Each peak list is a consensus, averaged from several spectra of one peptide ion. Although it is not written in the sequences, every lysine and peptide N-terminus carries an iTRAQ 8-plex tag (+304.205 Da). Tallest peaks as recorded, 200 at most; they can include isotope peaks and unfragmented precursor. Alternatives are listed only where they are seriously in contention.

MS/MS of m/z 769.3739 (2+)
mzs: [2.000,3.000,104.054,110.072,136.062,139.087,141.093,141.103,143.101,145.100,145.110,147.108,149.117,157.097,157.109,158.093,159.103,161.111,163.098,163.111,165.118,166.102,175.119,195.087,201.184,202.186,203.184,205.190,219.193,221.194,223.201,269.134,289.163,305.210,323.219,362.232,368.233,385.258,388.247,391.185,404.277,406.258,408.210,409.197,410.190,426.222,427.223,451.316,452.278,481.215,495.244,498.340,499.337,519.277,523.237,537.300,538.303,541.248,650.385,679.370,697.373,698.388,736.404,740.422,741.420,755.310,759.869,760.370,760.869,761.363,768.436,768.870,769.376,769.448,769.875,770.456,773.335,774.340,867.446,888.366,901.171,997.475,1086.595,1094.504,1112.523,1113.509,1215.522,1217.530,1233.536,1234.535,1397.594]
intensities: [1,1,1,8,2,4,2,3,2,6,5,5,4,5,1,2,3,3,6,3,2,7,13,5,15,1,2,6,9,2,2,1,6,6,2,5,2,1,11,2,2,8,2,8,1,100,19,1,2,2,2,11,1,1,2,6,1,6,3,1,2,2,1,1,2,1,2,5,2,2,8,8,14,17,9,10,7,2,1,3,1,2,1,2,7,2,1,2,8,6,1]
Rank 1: TMLDTMN(deam)HGGR (99%)
Formula: C55[13C]7H104N19[15N]O21S2
Monoisotopic mass: 1536.7332 Da
Intensity explained: 52%
Source protein: L-threonine 3-dehydrogenase (tdh, P07913)
Location: 248-258
Taxon: Escherichia coli
Ion assignments: {"426.222": "y(4)", "427.223": "y(4) iso1", "769.376": "parent 2+", "175.119": "y(1)", "769.875": "parent 2+ iso1", "409.197": "y(4)-NH3", "110.072": "imm(H)", "406.258": "b(1)", "1112.523": "b(7)", "773.335": "y(7)", "305.210": "intact tag", "289.163": "y(3)", "541.248": "y(5)", "537.300": "b(2)", "760.370": "parent-H2O 2+", "195.087": "internal-HG", "650.385": "b(3)", "888.366": "y(8)", "760.869": "parent-H2O 2+ iso1", "774.340": "y(7) iso1", "1113.509": "b(7) iso1", "408.210": "y(4)-H2O", "158.093": "y(1)-NH3", "761.363": "parent-H2O 2+ iso2", "1094.504": "b(7)-H2O", "157.109": "y(1)-H2O", "538.303": "b(2) iso1", "104.054": "imm(M)"}

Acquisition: Species: Escherichia coli. How were the ions fragmented? By HCD.